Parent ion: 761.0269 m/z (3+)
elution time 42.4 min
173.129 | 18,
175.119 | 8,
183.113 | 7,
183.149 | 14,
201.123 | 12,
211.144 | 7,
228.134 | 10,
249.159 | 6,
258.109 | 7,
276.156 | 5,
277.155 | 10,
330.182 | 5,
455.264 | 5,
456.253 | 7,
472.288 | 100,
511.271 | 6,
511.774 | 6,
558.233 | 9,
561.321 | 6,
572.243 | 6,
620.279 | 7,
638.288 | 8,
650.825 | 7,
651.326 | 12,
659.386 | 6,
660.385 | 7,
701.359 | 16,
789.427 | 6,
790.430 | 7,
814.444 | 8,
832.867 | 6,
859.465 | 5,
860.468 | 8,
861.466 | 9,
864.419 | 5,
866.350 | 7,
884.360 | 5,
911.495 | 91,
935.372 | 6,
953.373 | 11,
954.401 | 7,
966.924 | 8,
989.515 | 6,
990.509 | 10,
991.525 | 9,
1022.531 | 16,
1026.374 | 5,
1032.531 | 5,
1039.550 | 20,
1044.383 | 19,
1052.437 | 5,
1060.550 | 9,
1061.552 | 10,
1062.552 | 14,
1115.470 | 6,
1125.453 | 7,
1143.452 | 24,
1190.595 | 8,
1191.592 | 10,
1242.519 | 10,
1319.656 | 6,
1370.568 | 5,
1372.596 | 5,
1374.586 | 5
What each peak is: y4 at 472.288 | y8 at 911.495 | b10 at 1143.452 | y9 at 1039.550 | b9 at 1044.383 | internal SL-CO at 173.129 | y6 at 701.359 | y9-NH3 at 1022.531 | internal PI-CO at 183.149 | internal SL at 201.123 | y4-NH3^2 at 228.134 | b11 at 1242.519 | y1 at 175.119 | y7 at 814.444 | b6 at 638.288 | b10-H2O at 1125.453 | b6-H2O at 620.279 | internal PI at 211.144 | internal SL-H2O at 183.113 | y8^2 at 456.253 | b8-H2O at 866.350 | y9-NH3^2 at 511.774 | y9-H2O^2 at 511.271 | b10^2 at 572.243 | b9-H2O at 1026.374 | y4-NH3 at 455.264 | b8 at 884.360 | b12 at 1370.568
Putative IDs:
1. EGQSVHMDC[+57.0215]VVQPINDPSLR - 0.99
Mods: carbamidomethylation on C9; Formula: C94H153N29O33S2; Theoretical neutral mass: 2280.0627 Da; Backbone bonds with an ion: 10 of 19; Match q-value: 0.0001

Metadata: Digestion was done with trypsin. Fragmentation was carried out by HCD.